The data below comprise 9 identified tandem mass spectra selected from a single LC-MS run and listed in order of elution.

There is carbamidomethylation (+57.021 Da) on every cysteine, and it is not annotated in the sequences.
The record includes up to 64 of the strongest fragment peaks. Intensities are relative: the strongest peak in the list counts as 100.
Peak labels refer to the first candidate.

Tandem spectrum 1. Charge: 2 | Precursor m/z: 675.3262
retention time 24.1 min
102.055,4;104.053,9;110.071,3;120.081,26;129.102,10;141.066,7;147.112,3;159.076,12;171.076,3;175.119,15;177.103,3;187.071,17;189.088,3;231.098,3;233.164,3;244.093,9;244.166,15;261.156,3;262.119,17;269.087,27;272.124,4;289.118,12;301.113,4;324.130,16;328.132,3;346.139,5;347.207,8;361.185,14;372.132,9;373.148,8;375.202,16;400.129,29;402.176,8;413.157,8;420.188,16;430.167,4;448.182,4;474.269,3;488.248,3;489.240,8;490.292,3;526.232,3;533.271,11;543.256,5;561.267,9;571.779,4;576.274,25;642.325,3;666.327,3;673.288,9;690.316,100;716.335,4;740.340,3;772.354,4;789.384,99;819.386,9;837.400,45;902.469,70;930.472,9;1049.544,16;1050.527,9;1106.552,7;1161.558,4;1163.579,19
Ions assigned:
- y1+ +R, 175.119
- y3+ +GE, 361.185
- y4+ +Q, 489.240
- y5+ +S, 576.274
- y6+ +N, 690.316
- y7+ +V, 789.384
- y8+ +L, 902.469
- y9+ +F, 1049.544
- y10+ +G, 1106.552
- y11+ +G, 1163.579
- b2+ +GE, 187.071
- b3+ +G, 244.093
- b4+ +G, 301.113
- b5+ +F, 448.182
- b6+ +L, 561.267
- y6-NH3+, 673.288
- y7-NH3+, 772.354
- b5-H2O+, 430.167
- b6-H2O+, 543.256
- b7-H2O+, 642.325
- a2+, 159.076
- a5+, 420.188
- a6+, 533.271
- precursor-H2O++, 666.327
- int. GGF, 262.119
- int. GGFL, 375.202
- int. FLVN, 474.269
- E immonium, 102.055
- F immonium, 120.081
Candidate peptides:
- GEGGFLVNSQGER, 0.99

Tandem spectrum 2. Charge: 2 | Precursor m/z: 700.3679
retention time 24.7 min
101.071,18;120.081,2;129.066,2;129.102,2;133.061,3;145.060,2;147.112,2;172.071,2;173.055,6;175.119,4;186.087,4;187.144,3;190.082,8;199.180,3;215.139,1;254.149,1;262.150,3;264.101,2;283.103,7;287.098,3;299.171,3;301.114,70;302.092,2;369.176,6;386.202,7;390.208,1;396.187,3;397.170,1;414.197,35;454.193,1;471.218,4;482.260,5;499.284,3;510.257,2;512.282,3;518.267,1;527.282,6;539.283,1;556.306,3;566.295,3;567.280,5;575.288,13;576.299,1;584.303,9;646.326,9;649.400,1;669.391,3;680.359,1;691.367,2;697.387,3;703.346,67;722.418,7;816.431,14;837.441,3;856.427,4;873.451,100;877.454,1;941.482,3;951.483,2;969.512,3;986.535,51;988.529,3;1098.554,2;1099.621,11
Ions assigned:
- y1+ +R, 175.119
- y2+ +S, 262.150
- y3+ +Q, 390.208
- y4+ +Q, 518.267
- y5+ +G, 575.288
- y6+ +A, 646.326
- y7+ +G, 703.346
- y8+ +I, 816.431
- y9+ +G, 873.451
- y10+ +I, 986.535
- y11+ +I, 1099.621
- b2+ +DG, 173.055
- b3+ +Q, 301.114
- b4+ +I, 414.197
- b5+ +I, 527.282
- b6+ +G, 584.303
- b7+ +I, 697.387
- y9-NH3+, 856.427
- y10-NH3+, 969.512
- b3-H2O+, 283.103
- b4-H2O+, 396.187
- b4-NH3+, 397.170
- b5-NH3+, 510.257
- b6-H2O+, 566.295
- b6-NH3+, 567.280
- b7-NH3+, 680.359
- a2+, 145.060
- a4+, 386.202
- a5+, 499.284
- a6+, 556.306
- a7+, 669.391
- precursor-H2O++, 691.367
- int. GA, 129.066
- int. GQ, 186.087
- int. GQI, 299.171
- Q immonium, 101.071
Candidate peptides:
- DGQIIGIGAGQQSR, 0.99

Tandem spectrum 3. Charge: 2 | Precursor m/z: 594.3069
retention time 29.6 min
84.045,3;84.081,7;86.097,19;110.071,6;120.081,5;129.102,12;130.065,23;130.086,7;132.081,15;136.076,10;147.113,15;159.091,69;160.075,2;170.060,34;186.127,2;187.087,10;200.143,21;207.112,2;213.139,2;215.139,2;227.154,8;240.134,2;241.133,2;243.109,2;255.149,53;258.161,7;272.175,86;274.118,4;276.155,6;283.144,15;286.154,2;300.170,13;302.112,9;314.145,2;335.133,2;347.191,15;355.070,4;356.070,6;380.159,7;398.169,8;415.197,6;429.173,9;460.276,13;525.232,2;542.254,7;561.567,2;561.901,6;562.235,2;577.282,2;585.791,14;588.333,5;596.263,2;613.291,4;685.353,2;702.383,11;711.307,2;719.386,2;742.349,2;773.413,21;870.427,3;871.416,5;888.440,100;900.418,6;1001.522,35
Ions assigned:
- y1+ +K, 147.113
- y2+ +E, 276.155
- y3+ +A, 347.191
- y4+ +L, 460.276
- y5+ +Q, 588.333
- y6+ +N, 702.383
- y7+ +A, 773.413
- y8+ +D, 888.440
- y9+ +L, 1001.522
- b2+ +WL, 300.170
- b3+ +D, 415.197
- y1-H2O+, 129.102
- y1-NH3+, 130.086
- y5-NH3++, 286.154
- y6-NH3+, 685.353
- y8-H2O+, 870.427
- y8-NH3+, 871.416
- b6-NH3+, 711.307
- a2+, 272.175
- precursor-NH3++, 585.791
- int. NQ, 243.109
- int. ANQ, 314.145
- int. DANQ, 429.173
- E-H2O immonium, 84.045
- K-NH3 immonium, 84.081
- L/I immonium, 86.097
- W immonium, 159.091
Candidate peptides:
- WLDANQLAEK, 0.99

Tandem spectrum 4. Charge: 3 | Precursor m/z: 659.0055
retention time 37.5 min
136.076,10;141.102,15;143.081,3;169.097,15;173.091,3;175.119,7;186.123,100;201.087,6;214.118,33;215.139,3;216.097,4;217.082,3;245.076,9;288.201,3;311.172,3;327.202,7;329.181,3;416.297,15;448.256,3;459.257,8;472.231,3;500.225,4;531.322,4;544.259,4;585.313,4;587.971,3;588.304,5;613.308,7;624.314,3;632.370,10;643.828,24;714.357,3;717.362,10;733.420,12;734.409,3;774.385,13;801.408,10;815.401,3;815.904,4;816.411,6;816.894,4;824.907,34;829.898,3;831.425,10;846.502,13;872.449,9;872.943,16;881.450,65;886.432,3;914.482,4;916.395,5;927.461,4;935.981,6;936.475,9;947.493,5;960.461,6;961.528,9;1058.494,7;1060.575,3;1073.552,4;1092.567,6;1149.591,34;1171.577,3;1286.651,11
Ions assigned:
- y1+ +R, 175.119
- y2+ +L, 288.201
- y3+ +K, 416.297
- y4+ +D, 531.322
- y5+ +T, 632.370
- y6+ +T, 733.420
- y7+ +L, 846.502
- y8+ +D, 961.528
- y9+ +M, 1092.567
- y10+ +G, 1149.591
- y11+ +H, 1286.651
- y11++, 643.828
- y12++ +F, 717.362
- y13++ +N, 774.385
- y14++ +T, 824.907
- y15++ +L, 881.450
- y15+++, 587.971
- b2+ +NV, 214.118
- b3+ +L, 327.202
- y14-H2O++, 815.904
- y15-H2O++, 872.449
- y15-NH3++, 872.943
- a2+, 186.123
- int. LT, 215.139
- int. TN, 216.097
- int. TD, 217.082
- int. LTN-H2O, 311.172
- int. LTN, 329.181
- int. TNFH, 500.225
- y15+++ 13C, 588.304
- y14-H2O++ 13C, 816.411
Candidate peptides:
- NVLTNFHGMDLTTDKLR, 0.99

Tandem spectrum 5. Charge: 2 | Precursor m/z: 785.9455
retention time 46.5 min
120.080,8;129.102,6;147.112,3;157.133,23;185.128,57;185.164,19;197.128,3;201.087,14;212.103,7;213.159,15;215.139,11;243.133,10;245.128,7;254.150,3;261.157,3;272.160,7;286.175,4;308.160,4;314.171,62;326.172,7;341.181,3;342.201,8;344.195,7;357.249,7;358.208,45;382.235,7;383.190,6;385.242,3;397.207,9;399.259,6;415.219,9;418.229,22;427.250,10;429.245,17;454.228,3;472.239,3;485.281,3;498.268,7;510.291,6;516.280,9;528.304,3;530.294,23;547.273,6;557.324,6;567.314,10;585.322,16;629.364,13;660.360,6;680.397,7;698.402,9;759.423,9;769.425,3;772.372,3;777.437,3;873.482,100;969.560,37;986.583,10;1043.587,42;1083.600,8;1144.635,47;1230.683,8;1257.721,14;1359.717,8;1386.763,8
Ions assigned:
- y1+ +K, 147.112
- y2+ +N, 261.157
- y3+ +P, 358.208
- y4+ +A, 429.245
- y5+ +T, 530.294
- y6+ +V, 629.364
- y8+ +PF, 873.482
- y10+ +GL, 1043.587
- y11+ +T, 1144.635
- y12+ +L, 1257.721
- y13+ +E, 1386.763
- b2+ +IA, 185.128
- b3+ +E, 314.171
- b4+ +L, 427.250
- b5+ +T, 528.304
- b6+ +G, 585.322
- b7+ +L, 698.402
- y1-H2O+, 129.102
- y3-NH3+, 341.181
- b5-H2O+, 510.291
- b6-H2O+, 567.314
- b7-H2O+, 680.397
- a2+, 157.133
- a3+, 286.175
- a4+, 399.259
- precursor-NH3++, 777.437
- int. LT-H2O, 197.128
- int. AE, 201.087
- int. PN, 212.103
- int. LT, 215.139
- int. EL, 243.133
- int. PF, 245.128
- int. LTG-H2O, 254.150
- int. LTG, 272.160
- int. PFV, 344.195
- int. LTGL, 385.242
- int. AELT, 415.219
- int. PFVTA, 516.280
- F immonium, 120.080
Candidate peptides:
- IAELTGLPFVTAPNK, 0.99

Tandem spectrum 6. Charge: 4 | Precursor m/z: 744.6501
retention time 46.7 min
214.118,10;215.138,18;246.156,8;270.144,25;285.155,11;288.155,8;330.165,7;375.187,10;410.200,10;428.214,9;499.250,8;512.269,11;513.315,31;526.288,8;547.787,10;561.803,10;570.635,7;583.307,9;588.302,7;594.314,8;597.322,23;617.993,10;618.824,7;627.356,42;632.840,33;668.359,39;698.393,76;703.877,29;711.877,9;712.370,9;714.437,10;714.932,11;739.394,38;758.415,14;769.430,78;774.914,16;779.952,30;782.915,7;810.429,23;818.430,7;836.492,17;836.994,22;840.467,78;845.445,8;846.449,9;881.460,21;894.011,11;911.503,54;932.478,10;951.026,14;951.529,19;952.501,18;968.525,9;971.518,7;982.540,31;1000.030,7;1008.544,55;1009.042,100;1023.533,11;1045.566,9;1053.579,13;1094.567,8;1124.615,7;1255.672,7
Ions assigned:
- y2+ +AR, 246.156
- y5+ +PAV, 513.315
- y6+ +N, 627.356
- y7+ +A, 698.393
- y8+ +A, 769.430
- y9+ +A, 840.467
- y10+ +A, 911.503
- y11+ +A, 982.540
- y12+ +A, 1053.579
- y13+ +A, 1124.615
- b3+ +SSI, 288.155
- b4+ +S, 375.187
- b7+ +AAA, 588.302
- b12+, 971.518
- b15+ +AGR, 1255.672
- b3-H2O+, 270.144
- b5-H2O+, 428.214
- b6-H2O+, 499.250
- b16-NH3++, 668.359
- b20-H2O++, 846.449
- int. AAA, 214.118
- int. AAAA, 285.155
Candidate peptides:
- SSISAAAAAVAAAGRPTANAAAAAAAAAANPAVAR, 0.90

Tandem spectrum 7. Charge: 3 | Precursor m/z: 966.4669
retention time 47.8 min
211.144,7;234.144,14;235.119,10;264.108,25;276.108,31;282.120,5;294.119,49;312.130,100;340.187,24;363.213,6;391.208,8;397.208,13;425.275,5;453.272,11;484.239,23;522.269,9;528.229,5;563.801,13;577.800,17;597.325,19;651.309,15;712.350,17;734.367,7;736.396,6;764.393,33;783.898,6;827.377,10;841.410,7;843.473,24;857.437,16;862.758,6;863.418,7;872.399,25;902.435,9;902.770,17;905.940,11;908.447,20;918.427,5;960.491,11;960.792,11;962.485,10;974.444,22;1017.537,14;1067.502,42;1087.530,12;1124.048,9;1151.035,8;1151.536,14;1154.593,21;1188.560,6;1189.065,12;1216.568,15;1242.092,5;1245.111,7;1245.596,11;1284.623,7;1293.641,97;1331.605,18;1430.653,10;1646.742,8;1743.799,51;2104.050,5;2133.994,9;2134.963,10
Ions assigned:
- y2+ +SK, 234.144
- y3+ +Y, 397.208
- y4+ +S, 484.239
- y5+ +I, 597.325
- y6+ +D, 712.350
- y7+ +D, 827.377
- y8+ +F, 974.444
- y9+ +I, 1087.530
- y10+ +E, 1216.568
- y11+ +D, 1331.605
- y12+ +V, 1430.653
- y14+ +SE, 1646.742
- y15+ +P, 1743.799
- y15++, 872.399
- y19+, 2133.994
- y19++, 1067.502
- y20++ +I, 1124.048
- y21++ +E, 1188.560
- y22++ +I, 1245.111
- y23++ +P, 1293.641
- y23+++, 862.758
- y24+++ +H, 908.447
- b3+ +SSH, 312.130
- b5+ +PI, 522.269
- b6+ +E, 651.309
- b7+ +I, 764.393
- b10+ +PVG, 1017.537
- b11+ +H, 1154.593
- b11++, 577.800
- b14++ +PSE, 734.367
- b15++ +V, 783.898
- b16++ +D, 841.410
- b17++ +E, 905.940
- b18++ +I, 962.485
- b21++ +FDD, 1151.035
- y23-H2O++, 1284.623
- b3-H2O+, 294.119
- b23-H2O++, 1242.092
- a7+, 736.396
- precursor-NH3+++, 960.792
- int. PI, 211.144
- int. HP, 235.119
- int. PIE, 340.187
- int. PVGH, 391.208
- int. PIEI, 453.272
- int. PSEVD, 528.229
- b21++ 13C, 1151.536
- y21++ 13C, 1189.065
Candidate peptides:
- SSHPIEIPVGHPSEVDEIFDDISYSK, 0.99

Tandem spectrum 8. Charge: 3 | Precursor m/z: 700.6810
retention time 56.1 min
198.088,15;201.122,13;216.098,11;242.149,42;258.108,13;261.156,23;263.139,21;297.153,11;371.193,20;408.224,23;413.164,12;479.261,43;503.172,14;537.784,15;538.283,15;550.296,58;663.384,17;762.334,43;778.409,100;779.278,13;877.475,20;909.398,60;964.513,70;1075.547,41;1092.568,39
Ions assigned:
- y2+ +NK, 261.156
- y3+ +F, 408.224
- y4+ +A, 479.261
- y5+ +A, 550.296
- y6+ +I, 663.384
- y7+ +D, 778.409
- y8+ +V, 877.475
- y9+ +S, 964.513
- y10+ +Q, 1092.568
- b2+ +IQ, 242.149
- b3+ +E, 371.193
- b6+ +FED, 762.334
- b7+ +F, 909.398
- y10-NH3+, 1075.547
- y10-H2O++, 537.784
- int. QS-H2O, 198.088
- int. QS, 216.098
- int. QE, 258.108
- y10-H2O++ 13C, 538.283
Candidate peptides:
- IQEFEDFVQSVDIAAFNK, 0.99

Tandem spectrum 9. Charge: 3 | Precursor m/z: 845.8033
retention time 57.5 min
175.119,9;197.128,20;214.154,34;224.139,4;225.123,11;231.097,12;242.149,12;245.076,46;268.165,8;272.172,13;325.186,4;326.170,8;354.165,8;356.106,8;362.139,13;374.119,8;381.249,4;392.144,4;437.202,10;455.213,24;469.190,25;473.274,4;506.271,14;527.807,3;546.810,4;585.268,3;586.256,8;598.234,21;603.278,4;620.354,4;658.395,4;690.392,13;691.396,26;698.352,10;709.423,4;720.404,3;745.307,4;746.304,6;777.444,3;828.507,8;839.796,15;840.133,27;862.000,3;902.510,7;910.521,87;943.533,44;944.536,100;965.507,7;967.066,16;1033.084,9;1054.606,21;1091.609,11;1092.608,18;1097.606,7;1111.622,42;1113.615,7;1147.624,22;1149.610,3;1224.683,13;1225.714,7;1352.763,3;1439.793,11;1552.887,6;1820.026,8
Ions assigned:
- y1+ +R, 175.119
- y5+, 658.395
- y7+ +GL, 828.507
- y9+ +PE, 1054.606
- y9++, 527.807
- y10+ +G, 1111.622
- y11+ +L, 1224.683
- y12+ +Q, 1352.763
- y13+ +S, 1439.793
- y13++, 720.404
- y14+ +L, 1552.887
- y16++ +GI, 862.000
- y17+ +P, 1820.026
- y17++, 910.521
- y18++ +L, 967.066
- y21++ +TEM, 1147.624
- b2+ +QI, 242.149
- b5+ +TEM, 603.278
- b2-H2O+, 224.139
- b2-NH3+, 225.123
- b3-H2O+, 325.186
- b3-NH3+, 326.170
- b4-NH3+, 455.213
- b5-H2O+, 585.268
- b5-NH3+, 586.256
- b6-H2O+, 698.352
- b9-H2O+, 965.507
- a2+, 214.154
- precursor-H2O+++, 839.796
- precursor-NH3+++, 840.133
- int. TE, 231.097
- int. LPG, 268.165
- int. TEM, 362.139
- int. LPGI, 381.249
Candidate peptides:
- QITEMLPGILSQLGPEGLNQLKR, 0.99

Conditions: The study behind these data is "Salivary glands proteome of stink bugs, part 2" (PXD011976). Species of origin: Nezara viridula. Salivary glands from four mature females dissected, crushed and sonicated in extraction buffer; reduced, alkylated, cleaned up with a 2D Clean-Up Kit, digested in solution with trypsin; LC-MS/MS on Q Exactive Plus, positive ion mode. Recorded for this sample: material: salivary glands; sex and stage: mature female; extract: soluble protein extract, trypsin digest. The digestion used trypsin. Acquired on Q Exactive Plus.